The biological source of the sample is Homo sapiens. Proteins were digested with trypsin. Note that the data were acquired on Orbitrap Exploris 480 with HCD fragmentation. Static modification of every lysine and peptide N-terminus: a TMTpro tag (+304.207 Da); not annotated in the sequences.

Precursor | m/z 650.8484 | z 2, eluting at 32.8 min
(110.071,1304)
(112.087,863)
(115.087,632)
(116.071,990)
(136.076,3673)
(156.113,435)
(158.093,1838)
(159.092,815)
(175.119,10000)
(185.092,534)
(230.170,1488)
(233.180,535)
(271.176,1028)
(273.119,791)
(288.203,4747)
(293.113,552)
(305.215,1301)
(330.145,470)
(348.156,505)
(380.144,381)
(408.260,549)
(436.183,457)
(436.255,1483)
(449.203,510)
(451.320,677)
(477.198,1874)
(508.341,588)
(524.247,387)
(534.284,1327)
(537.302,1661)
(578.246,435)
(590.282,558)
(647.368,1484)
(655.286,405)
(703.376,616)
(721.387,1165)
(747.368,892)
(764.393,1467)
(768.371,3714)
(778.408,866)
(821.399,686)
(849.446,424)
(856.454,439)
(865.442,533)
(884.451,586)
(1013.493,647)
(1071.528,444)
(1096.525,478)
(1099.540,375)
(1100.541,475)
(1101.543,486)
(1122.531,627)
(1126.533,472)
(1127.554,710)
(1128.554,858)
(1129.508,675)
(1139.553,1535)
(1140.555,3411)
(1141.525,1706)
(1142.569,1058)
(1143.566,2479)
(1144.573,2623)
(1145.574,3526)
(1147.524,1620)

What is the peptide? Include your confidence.
MTPSYEIR [confident]

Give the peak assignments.
112.087 -> imm R-NH3, 136.076 -> imm Y, 158.093 -> y(1)-NH3, 175.119 -> y(1), 271.176 -> y(2)-NH3, 288.203 -> y(2), 305.215 -> tag ion, 330.145 -> int. PSY-H2O, 348.156 -> int. PSY, 380.144 -> int. SYE, 408.260 -> a(1), 436.255 -> b(1), 449.203 -> int. TPSY, 477.198 -> int. PSYE, 537.302 -> b(2), 590.282 -> int. PSYEI, 703.376 -> b(4)-H2O, 721.387 -> b(4), 747.368 -> y(6)-NH3, 764.393 -> y(6), 856.454 -> a(5), 865.442 -> y(7), 884.451 -> b(5), 1013.493 -> b(6)

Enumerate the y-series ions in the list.
y1, y2, y6 and y7.

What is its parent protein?
ATP-dependent RNA helicase A (DHX9, Q08211), residues 17 to 24.